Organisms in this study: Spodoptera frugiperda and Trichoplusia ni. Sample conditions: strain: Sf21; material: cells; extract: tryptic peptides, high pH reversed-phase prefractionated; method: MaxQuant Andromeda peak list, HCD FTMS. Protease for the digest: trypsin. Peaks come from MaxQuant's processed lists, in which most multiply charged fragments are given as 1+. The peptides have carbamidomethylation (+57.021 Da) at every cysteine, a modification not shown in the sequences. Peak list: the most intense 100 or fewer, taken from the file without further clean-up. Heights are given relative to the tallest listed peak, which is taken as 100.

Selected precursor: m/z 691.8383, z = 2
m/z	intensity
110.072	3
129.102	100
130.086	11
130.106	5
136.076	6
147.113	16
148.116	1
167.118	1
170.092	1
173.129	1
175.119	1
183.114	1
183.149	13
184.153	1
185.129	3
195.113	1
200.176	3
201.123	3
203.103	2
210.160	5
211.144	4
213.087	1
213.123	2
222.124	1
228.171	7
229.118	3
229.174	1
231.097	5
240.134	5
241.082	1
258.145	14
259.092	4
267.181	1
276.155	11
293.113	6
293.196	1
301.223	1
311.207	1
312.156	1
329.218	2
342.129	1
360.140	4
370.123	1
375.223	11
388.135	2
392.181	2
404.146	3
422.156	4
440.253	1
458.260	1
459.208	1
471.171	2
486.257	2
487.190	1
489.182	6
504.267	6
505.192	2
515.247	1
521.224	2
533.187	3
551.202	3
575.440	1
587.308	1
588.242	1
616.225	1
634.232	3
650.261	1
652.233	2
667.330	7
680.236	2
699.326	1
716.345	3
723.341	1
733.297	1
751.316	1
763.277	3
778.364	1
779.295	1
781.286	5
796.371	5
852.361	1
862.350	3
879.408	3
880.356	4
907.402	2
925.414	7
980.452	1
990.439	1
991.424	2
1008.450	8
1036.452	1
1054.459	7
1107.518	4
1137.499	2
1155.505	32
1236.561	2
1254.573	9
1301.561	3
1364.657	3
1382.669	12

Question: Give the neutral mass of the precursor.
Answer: The calculation (m/z − 1.00728) × 2 returns 1381.662 Da.

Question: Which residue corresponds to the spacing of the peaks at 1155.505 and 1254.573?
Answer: The gap amounts to 99.068; the matching residue is valine (V) at residue mass 99.068.

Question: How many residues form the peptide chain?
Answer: Residues: 11.

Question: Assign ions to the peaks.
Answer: 129.10: y(1)-H2O, 130.09: y(1)-NH3, 130.11: y(1)-H2O isotope, 136.08: imm. Y, 147.11: y(1), 148.12: y(1) isotope, 173.13: int. VT-CO, 183.11: int. VT-H2O, 200.18: a(2), 201.12: int. VT, 203.10: int. TE-CO, 210.16: b(2)-H2O, 211.14: b(2)-NH3, 213.09: int. TE-H2O, 228.17: b(2), 229.12: int. EV, 229.17: b(2) isotope, 231.10: int. TE, 241.08: int. EE-H2O, 258.15: y(2)-H2O, 259.09: int. EE, 276.16: y(2), 293.11: int. EY, 301.22: a(3), 311.21: b(3)-H2O, 329.22: b(3), 342.13: int. TEE-H2O, 360.14: int. TEE, 370.12: int. EEE-H2O, 375.22: y(3), 388.14: int. EEE, 392.18: int. YEV, 404.15: int. EEY-H2O, 422.16: int. EEY, 440.25: b(4)-H2O, 458.26: b(4), 459.21: int. VTEE, 486.26: y(4)-H2O, 489.18: int. TEEE, 504.27: y(4), 521.22: int. EYEV, 551.20: int. EEEY, 587.31: b(5), 667.33: y(5), 699.33: b(6)-NH3, 716.35: b(6), 778.36: y(6)-H2O, 796.37: y(6), 879.41: b(7), 907.40: y(7)-H2O, 925.41: y(7), 980.45: a(8), 990.44: b(8)-H2O, 991.42: b(8)-NH3, 1008.45: b(8), 1036.45: y(8)-H2O, 1054.46: y(8), 1107.52: b(9), 1137.50: y(9)-H2O, 1155.51: y(9), 1236.56: b(10), 1254.57: y(10), 1382.67: p

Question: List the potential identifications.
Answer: KVTEEEYEVEK - 99%

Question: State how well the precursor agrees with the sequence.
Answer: Expected m/z 691.8379; deviation +0.5 ppm.

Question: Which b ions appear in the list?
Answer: b2, b3, b4, b5, b6, b7, b8, b9 and b10.

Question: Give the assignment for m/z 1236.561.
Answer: m/z 1236.561 is due to b(10), that is, the first 10 residues (KVTEEEYEVE), charge 1+.

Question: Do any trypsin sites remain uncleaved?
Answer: 1 altogether: after K1.